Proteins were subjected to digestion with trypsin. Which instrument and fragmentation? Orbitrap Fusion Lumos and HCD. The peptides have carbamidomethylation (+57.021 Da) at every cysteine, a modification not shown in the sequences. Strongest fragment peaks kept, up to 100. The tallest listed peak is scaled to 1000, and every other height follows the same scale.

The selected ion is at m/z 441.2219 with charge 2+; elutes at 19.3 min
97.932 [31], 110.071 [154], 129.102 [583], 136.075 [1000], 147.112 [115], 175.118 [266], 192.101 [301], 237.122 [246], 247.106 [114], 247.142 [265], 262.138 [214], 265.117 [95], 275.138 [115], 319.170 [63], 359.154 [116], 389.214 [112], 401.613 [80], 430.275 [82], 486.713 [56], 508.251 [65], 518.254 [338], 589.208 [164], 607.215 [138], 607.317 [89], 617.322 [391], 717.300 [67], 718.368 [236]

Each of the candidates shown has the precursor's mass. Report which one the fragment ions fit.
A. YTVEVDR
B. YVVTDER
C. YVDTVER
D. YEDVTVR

(A)
Matching the b and y ions to the spectrum gives 6 for A, 2 for B, 2 for C and 2 for D.

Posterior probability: 0.98
Peaks accounted for:
imm(Y) 136.075
y1 175.118
a2 237.122
b2-18 247.106
b2 265.117
y3 389.214
y4 518.254
y5 617.322
y6 718.368